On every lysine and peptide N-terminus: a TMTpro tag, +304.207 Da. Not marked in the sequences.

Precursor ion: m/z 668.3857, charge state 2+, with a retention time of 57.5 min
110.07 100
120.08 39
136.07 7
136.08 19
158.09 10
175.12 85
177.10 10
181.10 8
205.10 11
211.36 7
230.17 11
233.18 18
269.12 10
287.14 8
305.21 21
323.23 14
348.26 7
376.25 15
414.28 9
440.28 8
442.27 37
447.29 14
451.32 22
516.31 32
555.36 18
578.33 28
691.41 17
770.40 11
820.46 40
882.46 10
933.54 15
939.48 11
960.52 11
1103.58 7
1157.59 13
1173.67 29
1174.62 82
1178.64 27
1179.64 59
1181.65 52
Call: AAMIELVER
Probability correct: 0.99
Chemical formula: C52[13C]7H103N13[15N]2O17S
Calculated mass: 1334.7553 Da
Error: +1.2 ppm
Intensity explained: 32%
Backbone bonds with an ion: 7 of 8
From protein: Tripartite motif-containing protein 44 (Trim44, Q9QXA7)
Residues: 234-242
Protein's organism: Mus musculus
Order not shown by the fragments: V7-E8
Annotated peaks: 175.12 -> y(1); 516.31 -> y(4); 960.52 -> y(8); 376.25 -> b(1); 447.29 -> b(2); 578.33 -> b(3); 691.41 -> b(4); 820.46 -> b(5); 933.54 -> b(6); 158.09 -> y(1)-NH3; 287.14 -> y(2)-NH3; 348.26 -> a(1); 305.21 -> tag ion

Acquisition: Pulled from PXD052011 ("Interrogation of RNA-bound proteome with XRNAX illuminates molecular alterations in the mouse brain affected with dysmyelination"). Sample organism: Mus musculus. Conditions of this sample: material: whole brain. Proteolytic enzyme: trypsin. Setup: Q Exactive HF-X, HCD.